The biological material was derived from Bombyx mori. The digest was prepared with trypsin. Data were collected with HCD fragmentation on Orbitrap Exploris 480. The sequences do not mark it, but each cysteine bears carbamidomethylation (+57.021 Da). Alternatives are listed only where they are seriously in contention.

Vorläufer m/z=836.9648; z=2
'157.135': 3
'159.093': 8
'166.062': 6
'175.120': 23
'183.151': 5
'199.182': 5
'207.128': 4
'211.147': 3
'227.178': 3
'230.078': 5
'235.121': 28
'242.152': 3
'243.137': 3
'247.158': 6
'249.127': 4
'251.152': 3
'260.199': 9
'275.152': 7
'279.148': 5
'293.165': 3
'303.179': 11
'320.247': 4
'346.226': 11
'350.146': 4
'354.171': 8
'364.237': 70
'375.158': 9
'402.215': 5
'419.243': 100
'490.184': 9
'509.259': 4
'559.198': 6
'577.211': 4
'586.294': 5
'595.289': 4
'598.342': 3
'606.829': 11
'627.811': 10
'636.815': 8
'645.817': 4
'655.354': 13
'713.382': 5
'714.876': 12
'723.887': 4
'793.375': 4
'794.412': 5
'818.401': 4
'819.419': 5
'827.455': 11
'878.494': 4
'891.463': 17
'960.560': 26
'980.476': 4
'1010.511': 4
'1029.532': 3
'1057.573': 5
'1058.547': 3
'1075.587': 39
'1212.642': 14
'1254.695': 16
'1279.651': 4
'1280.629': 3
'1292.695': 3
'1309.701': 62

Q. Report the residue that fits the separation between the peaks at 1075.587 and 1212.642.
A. Taking the difference yields 137.055, in agreement with histidine (H), residue mass 137.059.

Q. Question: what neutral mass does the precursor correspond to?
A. Mass (neutral) 1671.915 Da, computed as (m/z − 1.00728) × 2.

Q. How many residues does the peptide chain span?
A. Its length is 14 residues.

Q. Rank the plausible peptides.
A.
1. ILHPHN[Deamidated]SLLLDPFR (confidence 99%)

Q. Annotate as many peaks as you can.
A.
mz,ion
175.12,y1
419.24,y3
960.56,y8
1075.59,y9
1212.64,y10
606.83,y10^2+
1309.70,y11
655.35,y11^2+
723.89,y12^2+
227.18,b2
364.24,b3
713.38,b6
1254.70,b11
402.22,y3-NH3
1057.57,y9-H2O
714.88,y12-H2O^2+
346.23,b3-H2O
199.18,a2
207.13,int HP-CO
235.12,int HP
251.15,int LH
350.15,int PHN[Deamidated]

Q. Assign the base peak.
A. The annotation at m/z 419.243 is y3, which stands for the last 3 residues (PFR), charge 1+.